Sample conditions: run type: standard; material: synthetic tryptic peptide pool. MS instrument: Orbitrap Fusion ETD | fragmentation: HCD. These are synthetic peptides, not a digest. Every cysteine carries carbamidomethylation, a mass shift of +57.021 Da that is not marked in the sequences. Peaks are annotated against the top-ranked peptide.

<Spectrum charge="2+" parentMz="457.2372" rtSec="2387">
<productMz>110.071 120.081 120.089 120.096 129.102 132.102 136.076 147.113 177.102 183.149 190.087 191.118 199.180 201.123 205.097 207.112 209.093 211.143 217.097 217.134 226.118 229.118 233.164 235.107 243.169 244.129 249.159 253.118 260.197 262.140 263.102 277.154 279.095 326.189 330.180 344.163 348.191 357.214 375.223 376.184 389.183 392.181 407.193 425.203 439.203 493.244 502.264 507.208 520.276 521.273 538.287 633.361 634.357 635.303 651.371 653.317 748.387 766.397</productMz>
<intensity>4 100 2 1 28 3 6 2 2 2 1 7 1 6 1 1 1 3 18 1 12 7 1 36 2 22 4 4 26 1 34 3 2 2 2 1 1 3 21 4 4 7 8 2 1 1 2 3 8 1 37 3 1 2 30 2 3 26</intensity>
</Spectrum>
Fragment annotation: 120.081 -> immonium F, 132.102 -> y(1), 136.076 -> immonium Y, 201.123 -> internal DI-CO, 229.118 -> internal DI, 235.107 -> a(2), 243.169 -> y(2)-NH3, 244.129 -> internal DK, 249.159 -> internal IY-CO, 260.197 -> y(2), 263.102 -> b(2), 277.154 -> internal IY, 279.095 -> internal YD, 326.189 -> y(5)^2, 348.191 -> a(3), 357.214 -> y(3)-H2O, 375.223 -> y(3), 376.184 -> b(3), 392.181 -> internal DIY, 407.193 -> internal YDK, 507.208 -> internal DIYD, 520.276 -> y(4)-H2O, 521.273 -> y(4)-H2O isotope, 538.287 -> y(4), 633.361 -> y(5)-H2O, 634.357 -> y(5)-H2O isotope, 651.371 -> y(5), 748.387 -> y(6)-H2O, 766.397 -> y(6)
Peptide call: FDIYDKL
P(correct): 99%
Modified residues: none
Elemental formula: C44H64N8O13
Calculated mass: 912.4593 Da
Mass error: +0.6 ppm
Intensity explained: 79%
Bond coverage: 6 of 6
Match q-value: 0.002
Measured neutral mass: 912.460 Da
Peptide ends: one end was not made by the enzyme
Stretches of unproven order: none